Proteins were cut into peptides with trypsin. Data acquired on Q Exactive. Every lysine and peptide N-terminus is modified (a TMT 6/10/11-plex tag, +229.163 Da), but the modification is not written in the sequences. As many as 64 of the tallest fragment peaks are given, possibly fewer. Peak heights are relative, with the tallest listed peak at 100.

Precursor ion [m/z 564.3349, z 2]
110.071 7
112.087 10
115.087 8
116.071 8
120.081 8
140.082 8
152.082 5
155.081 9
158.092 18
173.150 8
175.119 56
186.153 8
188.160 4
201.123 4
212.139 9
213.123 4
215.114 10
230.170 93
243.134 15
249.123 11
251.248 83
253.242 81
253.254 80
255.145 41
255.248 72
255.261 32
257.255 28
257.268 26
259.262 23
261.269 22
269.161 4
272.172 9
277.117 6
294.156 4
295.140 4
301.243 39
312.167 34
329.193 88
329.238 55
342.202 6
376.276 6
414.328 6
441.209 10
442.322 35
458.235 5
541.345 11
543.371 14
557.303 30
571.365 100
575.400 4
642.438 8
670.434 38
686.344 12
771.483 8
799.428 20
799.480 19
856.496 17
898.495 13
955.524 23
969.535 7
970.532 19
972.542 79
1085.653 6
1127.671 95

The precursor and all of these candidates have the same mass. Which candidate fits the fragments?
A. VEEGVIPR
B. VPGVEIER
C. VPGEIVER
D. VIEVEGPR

D; VIEVEGPR. The counts of b and y ions that match are 6 for A, 3 for B, 3 for C and 13 for D.

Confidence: 99%
Fragment matches: 175.119 y1+; 272.172 y2+; 329.193 y3+; 458.235 y4+; 557.303 y5+; 686.344 y6+; 799.428 y7+; 329.238 b1+; 442.322 b2+; 571.365 b3+; 670.434 b4+; 799.480 b5+; 856.496 b6+; 158.092 y1-NH3+; 255.145 y2-NH3+; 312.167 y3-NH3+; 441.209 y4-NH3+; 301.243 a1+; 414.328 a2+; 543.371 a3+; 642.438 a4+; 771.483 a5+; 342.202 IEV internal; 112.087 imm(R-NH3); 230.170 cleaved tag